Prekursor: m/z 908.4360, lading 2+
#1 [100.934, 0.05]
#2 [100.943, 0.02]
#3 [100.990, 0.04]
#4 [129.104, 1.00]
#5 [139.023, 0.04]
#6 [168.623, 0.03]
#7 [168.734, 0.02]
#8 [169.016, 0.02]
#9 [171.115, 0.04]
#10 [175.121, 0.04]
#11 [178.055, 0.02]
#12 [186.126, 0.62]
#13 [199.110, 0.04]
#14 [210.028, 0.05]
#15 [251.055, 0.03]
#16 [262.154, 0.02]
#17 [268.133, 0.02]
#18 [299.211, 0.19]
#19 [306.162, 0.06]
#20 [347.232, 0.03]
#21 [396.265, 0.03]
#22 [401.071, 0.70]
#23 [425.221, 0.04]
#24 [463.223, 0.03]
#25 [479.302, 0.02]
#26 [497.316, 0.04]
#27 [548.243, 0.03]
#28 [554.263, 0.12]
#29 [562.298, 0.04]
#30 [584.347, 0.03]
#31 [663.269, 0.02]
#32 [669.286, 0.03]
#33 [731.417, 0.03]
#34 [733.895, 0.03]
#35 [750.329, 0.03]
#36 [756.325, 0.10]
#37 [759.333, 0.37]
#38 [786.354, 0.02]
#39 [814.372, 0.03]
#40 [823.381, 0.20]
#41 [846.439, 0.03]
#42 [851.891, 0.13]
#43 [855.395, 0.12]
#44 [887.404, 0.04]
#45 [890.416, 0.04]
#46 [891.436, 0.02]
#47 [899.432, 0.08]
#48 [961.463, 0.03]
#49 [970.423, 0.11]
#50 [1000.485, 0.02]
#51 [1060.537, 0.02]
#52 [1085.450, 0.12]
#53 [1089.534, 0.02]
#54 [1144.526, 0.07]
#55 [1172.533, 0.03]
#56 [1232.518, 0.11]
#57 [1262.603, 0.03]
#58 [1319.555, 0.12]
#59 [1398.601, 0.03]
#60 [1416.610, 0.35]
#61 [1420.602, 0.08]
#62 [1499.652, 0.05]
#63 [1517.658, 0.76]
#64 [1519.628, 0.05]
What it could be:
* IGKPTSFDDVSDEYSR	0.99
Formula: C78H118N20O30 | Calculated monoisotopic mass: 1814.8323 Da | Intensity explained: 57% | From protein: Cadmium-translocating P-type ATPase (cadA, A0ABS7V426) | Measured neutral mass: 1814.857 Da | Order taken from the database: none
Peak identities: {"b(2)": 171.115, "y(1)": 175.121, "int GK": 186.126, "int PT": 199.110, "y(2)": 262.154, "b(3)": 299.211, "b(4)": 396.265, "y(3)": 425.221, "b(5)-H2O": 479.302, "b(5)": 497.316, "int PTSFD": 548.243, "y(4)": 554.263, "b(6)": 584.347, "int PTSFDD": 663.269, "y(5)": 669.286, "b(7)": 731.417, "y(13)-H2O++": 750.329, "y(6)": 756.325, "y(13)++": 759.333, "y(14)-H2O++": 814.372, "y(14)++": 823.381, "b(8)": 846.439, "y(15)++": 851.891, "y(7)": 855.395, "prec-H2O++": 899.432, "y(8)": 970.423, "b(10)": 1060.537, "y(9)": 1085.450, "y(10)": 1232.518, "b(12)": 1262.603, "y(11)": 1319.555, "y(12)": 1420.602, "y(13)-H2O": 1499.652, "y(13)": 1517.658}

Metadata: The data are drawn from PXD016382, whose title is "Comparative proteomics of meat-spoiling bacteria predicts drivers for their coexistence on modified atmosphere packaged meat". The sample: material: bacterial cells; medium: meat simulation medium; time: exponential growth phase. Proteins were subjected to digestion with trypsin. Instrument and fragmentation method: Q Exactive HF-X, HCD.